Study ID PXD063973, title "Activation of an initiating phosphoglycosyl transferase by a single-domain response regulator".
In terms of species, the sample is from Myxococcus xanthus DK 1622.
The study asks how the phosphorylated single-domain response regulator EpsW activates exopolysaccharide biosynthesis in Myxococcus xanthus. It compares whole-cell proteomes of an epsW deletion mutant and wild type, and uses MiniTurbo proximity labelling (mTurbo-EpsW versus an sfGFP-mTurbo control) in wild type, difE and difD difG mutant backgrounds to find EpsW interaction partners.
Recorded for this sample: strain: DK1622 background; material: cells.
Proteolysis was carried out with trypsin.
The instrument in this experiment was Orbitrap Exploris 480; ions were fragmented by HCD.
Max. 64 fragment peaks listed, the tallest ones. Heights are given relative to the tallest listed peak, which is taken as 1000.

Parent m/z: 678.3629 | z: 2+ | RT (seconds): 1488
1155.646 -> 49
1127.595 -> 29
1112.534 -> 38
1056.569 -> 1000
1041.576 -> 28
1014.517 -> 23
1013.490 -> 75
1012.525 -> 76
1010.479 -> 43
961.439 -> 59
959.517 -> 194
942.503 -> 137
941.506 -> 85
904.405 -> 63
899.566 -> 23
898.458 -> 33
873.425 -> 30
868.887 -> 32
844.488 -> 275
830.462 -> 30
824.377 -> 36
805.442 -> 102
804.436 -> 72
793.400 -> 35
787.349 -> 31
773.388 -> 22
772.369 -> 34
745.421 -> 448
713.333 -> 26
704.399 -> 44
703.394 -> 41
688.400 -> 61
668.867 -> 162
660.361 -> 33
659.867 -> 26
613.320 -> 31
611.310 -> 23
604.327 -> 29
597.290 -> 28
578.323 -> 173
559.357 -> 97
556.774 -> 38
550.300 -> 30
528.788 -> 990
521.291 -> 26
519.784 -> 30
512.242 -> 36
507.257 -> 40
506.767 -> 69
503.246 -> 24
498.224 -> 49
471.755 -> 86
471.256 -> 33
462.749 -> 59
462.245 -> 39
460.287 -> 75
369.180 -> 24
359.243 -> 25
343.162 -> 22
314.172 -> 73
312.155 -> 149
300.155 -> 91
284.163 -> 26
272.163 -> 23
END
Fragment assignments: 359.243 -> y3, 460.287 -> y4, 559.357 -> y5, 688.400 -> y6, 745.421 -> y7, 844.488 -> y8, 959.517 -> y9, 1056.569 -> y10, 528.788 -> y10^2+, 1155.646 -> y11, 578.323 -> y11^2+, 300.155 -> b3, 611.310 -> b6, 941.506 -> y9-18, 471.256 -> y9-18^2+, 519.784 -> y10-18^2+, 272.163 -> a3, 312.155 -> int. VPD, 369.180 -> int. PDVG, 498.224 -> int. PDVGE, 597.290 -> int. PDVGEV
Best candidate: AEVPDVGEVTLAR, probability 99%
PTMs: none | Precursor mass error: +1.5 ppm | Bond coverage: 9 of 12 | Precursor neutral mass: 1354.711 Da | Order taken from the database: A1-E2, L11-R13
Likely co-fragmented peptide: EALVHTVMANLR, charge 2, m/z 677.37; its peaks: 314.172 -> b3, 550.300 -> b5, 604.327 -> y5, 703.394 -> y6, 804.436 -> y7